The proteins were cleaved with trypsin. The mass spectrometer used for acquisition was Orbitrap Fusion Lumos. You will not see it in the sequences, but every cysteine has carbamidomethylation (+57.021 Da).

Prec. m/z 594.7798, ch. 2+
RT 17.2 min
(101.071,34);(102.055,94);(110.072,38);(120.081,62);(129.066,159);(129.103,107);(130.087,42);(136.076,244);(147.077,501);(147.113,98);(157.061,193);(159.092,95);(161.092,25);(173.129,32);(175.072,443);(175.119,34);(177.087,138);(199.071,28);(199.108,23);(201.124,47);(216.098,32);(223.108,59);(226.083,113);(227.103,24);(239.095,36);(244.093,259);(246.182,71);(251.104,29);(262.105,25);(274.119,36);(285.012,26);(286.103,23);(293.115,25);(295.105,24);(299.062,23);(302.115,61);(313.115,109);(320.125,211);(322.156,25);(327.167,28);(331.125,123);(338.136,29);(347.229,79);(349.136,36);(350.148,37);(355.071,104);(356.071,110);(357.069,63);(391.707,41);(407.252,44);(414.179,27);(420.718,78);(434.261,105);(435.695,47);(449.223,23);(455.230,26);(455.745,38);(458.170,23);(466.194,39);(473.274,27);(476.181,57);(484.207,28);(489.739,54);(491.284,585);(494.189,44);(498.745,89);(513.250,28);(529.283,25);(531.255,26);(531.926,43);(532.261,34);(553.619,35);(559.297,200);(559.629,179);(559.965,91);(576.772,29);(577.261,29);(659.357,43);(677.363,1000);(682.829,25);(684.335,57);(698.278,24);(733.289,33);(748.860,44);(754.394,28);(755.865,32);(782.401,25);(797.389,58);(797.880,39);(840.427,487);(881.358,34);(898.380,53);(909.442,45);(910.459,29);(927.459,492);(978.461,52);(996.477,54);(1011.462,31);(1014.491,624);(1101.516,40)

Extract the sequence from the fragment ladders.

Charge 2+ and m/z 594.7798 put the neutral mass of the precursor at 1187.545 Da.

The y series is read from the C-terminus and starts from water plus a proton (19.018):
y1 147.113: +128.095 = K
y2 246.182: +99.069 = V
y3 347.229: +101.047 = T
y4 434.261: +87.032 = S
y5 491.284: +57.023 = G
y6 677.363: +186.079 = W
y7 840.427: +163.064 = Y
y8 927.459: +87.032 = S
y9 1014.491: +87.032 = S
y10 1101.516: +87.025 = S
From the last y ion to the intact peptide (MH+): 87.04 = S

b ladder from the N-terminus, baseline proton = 1.007:
b2 175.072: +174.065 = perhaps S + S
b3 262.105: +87.033 = S
b4 349.136: +87.031 = S
b6 698.278: +349.142 = possibly W + Y

The matching peptide is SSSSYWGSTVK; 1187.546 Da is its calculated mass.

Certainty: 99%
Peak labels: y6 677.363; y9 1014.491; y5 491.284; a2 147.077; y8 927.459; y7 840.427; b2 175.072; b3-H2O 244.093; Imm-Y 136.076; int. SSY-H2O 320.125; b2-H2O 157.061; b4-H2O 331.125; y1-H2O 129.103; y4 434.261; y1 147.113; Imm-W 159.092; y9-H2O++ 498.745; y3 347.229; y7++ 420.718; y2 246.182; int. SY-CO 223.108; y9-H2O 996.477; int. TV 201.124; y8-H2O 909.442; b5-H2O 494.189; y6-H2O 659.357; y1-NH3 130.087; y10 1101.516; int. YW 350.148; b4 349.136; int. TV-CO 173.129; int. SY 251.104; int. SSY 338.136; y5-H2O 473.274; y8-H2O++ 455.230; int. YW-CO 322.156; b3 262.105; b6 698.278